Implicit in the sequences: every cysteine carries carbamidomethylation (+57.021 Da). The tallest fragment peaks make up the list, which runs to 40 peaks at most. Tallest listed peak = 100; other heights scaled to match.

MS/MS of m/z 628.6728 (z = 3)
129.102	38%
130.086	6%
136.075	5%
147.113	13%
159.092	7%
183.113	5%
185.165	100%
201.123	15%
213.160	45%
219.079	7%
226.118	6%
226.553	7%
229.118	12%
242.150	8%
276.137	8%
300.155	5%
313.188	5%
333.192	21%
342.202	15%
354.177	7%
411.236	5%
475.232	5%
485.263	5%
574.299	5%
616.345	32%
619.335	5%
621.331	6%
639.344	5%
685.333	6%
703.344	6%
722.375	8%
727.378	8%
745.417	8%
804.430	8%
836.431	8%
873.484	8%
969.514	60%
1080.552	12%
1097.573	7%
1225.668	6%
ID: LVEVSMKQPQQPSVWK
Estimated confidence: 75%
Not ruled out: LVEVAM[Oxidation]KQPQQPSVWK, 15%
More than one sequence is compatible with the scan.
Precursor neutral mass: 1882.997 Da
Annotation under the best match: 129.10 y1-H2O+, 130.09 y1-NH3+, 147.11 y1+, 159.09 immonium W, 185.17 a2+, 201.12 VE-CO internal, 213.16 b2+, 219.08 SM internal, 226.12 QP internal, 229.12 VE internal, 333.19 y2+, 342.20 b3+, 354.18 QPQ internal, 475.23 SMKQ internal, 485.26 y8++, 616.35 y5+, 722.38 y12++, 727.38 y6-NH3+, 836.43 y14++, 969.51 y8+, 1080.55 y9-NH3+, 1097.57 y9+, 1225.67 y10+

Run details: The biological material was derived from Fervidobacterium pennivorans DSM 9078. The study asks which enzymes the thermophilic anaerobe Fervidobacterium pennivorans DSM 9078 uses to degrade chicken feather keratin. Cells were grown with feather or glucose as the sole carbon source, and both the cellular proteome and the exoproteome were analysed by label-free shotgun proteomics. Sample details: strain: DSM 9078; genome: CP003260. Cleaved with trypsin. Measured on Orbitrap Exploris 480.